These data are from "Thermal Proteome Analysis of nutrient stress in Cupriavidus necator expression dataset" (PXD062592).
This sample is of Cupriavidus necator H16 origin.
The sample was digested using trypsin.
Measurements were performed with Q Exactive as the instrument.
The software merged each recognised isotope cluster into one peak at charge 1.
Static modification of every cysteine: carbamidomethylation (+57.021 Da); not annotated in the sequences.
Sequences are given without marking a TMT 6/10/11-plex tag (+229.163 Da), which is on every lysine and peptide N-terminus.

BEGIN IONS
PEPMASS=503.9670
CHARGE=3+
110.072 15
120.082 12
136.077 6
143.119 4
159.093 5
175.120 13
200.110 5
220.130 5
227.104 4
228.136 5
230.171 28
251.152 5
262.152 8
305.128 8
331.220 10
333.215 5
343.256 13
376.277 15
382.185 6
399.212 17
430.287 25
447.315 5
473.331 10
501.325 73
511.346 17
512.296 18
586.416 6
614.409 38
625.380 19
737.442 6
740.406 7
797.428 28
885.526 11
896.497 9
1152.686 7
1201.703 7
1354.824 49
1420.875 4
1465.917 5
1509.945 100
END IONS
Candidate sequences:
  TVAIVGDILHSR, probability 90%
Molecular formula: C64[13C]4H117N18[15N]O19 | Monoisotopic mass: 1508.8878 Da | Precursor error: -5.7 ppm | Bond coverage: 11 of 11 | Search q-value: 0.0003 | Source protein: Aspartate carbamoyltransferase catalytic subunit (pyrB, Q0K7N2) | Location: 173-184 | Observed mass: 1508.879 Da | Order not fixed by the main ion series: none
Ion assignments:
mz,ion
175.120,y1
262.152,y2
399.212,y3
200.110,y3 2+
512.296,y4
625.380,y5
740.406,y6
797.428,y7
896.497,y8
331.220,b1
430.287,b2
501.325,b3
614.409,b4
885.526,b7
382.185,y3-NH3
473.331,a3
586.416,a4
251.152,internal LH
110.072,Imm-H
230.171,whole tag